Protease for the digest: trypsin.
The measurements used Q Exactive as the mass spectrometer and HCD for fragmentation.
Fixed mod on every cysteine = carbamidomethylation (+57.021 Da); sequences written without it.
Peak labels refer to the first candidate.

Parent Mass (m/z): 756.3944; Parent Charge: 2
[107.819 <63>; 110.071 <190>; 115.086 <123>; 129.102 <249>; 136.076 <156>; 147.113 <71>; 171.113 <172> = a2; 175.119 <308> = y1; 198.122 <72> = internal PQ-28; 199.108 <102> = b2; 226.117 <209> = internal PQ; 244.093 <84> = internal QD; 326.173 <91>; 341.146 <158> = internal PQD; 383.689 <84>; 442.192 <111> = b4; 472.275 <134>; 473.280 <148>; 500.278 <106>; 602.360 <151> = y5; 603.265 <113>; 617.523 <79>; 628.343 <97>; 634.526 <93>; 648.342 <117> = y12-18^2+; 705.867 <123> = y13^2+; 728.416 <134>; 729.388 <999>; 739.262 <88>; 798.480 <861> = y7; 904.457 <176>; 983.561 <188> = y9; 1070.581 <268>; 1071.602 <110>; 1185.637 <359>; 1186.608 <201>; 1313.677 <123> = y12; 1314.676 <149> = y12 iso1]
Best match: TPQDSGQPVTNLVR (0.99)
Formula: C63H106N20O23
Calculated monoisotopic mass: 1510.7740 Da
Bond coverage: 7 of 13
Neutral mass: 1510.774 Da
Order taken from the database: Q3-D4, G6-Q7, P8-V9, T10-V13